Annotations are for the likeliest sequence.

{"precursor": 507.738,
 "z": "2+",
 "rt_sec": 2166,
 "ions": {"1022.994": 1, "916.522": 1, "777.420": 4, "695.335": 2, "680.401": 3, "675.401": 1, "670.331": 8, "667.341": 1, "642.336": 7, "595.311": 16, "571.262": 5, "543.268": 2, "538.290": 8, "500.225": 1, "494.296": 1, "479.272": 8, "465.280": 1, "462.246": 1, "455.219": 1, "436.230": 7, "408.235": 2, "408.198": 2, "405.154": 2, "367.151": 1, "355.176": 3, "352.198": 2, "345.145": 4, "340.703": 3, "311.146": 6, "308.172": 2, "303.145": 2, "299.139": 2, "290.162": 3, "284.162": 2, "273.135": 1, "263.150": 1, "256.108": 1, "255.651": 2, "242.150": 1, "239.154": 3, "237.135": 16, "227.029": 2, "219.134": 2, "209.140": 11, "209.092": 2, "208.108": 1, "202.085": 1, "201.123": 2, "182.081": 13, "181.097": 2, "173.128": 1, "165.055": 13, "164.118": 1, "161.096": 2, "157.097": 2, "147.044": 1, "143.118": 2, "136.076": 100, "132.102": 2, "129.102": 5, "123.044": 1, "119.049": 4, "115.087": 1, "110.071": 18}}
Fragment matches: 110.071 [H immonium] | 136.076 [Y immonium] | 182.081 [y1] | 209.140 [a2] | 237.135 [b2] | 290.162 [b3-H2O] | 308.172 [b3] | 345.145 [y2] | 408.198 [b8-H2O++] | 408.235 [a5] | 436.230 [b5] | 642.336 [a7] | 670.331 [b7]
Hits:
1. HVAGAAYYY [0.99]
Mods: none
Formula: C49H63N11O13
Monoisotopic mass: 1013.4607 Da
Bonds covered: 5 of 8
Organism: Homo sapiens
Order not shown by the fragments: H1-V2, G4-A5, A6-Y7

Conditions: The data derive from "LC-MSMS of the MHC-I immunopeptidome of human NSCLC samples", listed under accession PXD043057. Origin (species): Homo sapiens. The sample: material: lung tumor tissue; clinical group: non-small cell lung carcinoma; extract: MHC class I immunoprecipitation (W6/32), eluted peptides. No protease was added before measurement. Spectra from orbitrap.